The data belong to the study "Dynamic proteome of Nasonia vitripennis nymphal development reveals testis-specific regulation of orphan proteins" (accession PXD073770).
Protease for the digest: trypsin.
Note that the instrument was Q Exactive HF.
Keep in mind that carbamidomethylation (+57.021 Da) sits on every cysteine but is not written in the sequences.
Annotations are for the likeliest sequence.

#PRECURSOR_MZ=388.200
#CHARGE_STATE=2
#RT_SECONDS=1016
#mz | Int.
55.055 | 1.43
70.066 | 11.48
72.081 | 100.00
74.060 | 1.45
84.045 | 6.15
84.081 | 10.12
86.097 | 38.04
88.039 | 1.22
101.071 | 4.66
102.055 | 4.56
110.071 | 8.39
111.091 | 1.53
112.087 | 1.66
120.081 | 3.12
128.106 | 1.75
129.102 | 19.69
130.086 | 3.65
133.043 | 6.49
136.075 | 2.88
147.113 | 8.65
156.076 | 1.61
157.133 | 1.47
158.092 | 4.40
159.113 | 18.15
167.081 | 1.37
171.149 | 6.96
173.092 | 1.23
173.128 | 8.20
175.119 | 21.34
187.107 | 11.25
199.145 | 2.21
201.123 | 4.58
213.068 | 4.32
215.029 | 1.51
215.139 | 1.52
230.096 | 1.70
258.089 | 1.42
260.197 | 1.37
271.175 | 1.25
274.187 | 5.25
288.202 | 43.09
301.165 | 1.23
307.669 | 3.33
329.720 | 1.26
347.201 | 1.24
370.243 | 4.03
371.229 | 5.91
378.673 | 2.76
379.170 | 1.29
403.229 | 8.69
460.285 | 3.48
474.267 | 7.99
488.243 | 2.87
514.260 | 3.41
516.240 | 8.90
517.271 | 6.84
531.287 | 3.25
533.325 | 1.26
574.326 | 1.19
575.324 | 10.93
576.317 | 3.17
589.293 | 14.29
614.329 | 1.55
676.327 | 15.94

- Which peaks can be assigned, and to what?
  - y_1, 175.119
- y_2, 288.202
- y_3, 403.229
- y_4, 474.267
- y_5, 589.293
- y_6, 676.327
- b_2, 187.107
- y_1-NH3, 158.092
- y_2-NH3, 271.175
- a_2, 159.113
- imm. V, 72.081
- imm. L/I, 86.097
- imm. D, 88.039
- imm. R-NH3, 112.087

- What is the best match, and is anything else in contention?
  #1 VSDADIR | 0.99

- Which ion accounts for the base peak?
  mz=72.081; ion=imm. V; description=the immonium ion of valine

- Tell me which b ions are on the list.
  b2.

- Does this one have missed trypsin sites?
  No missed cleavages.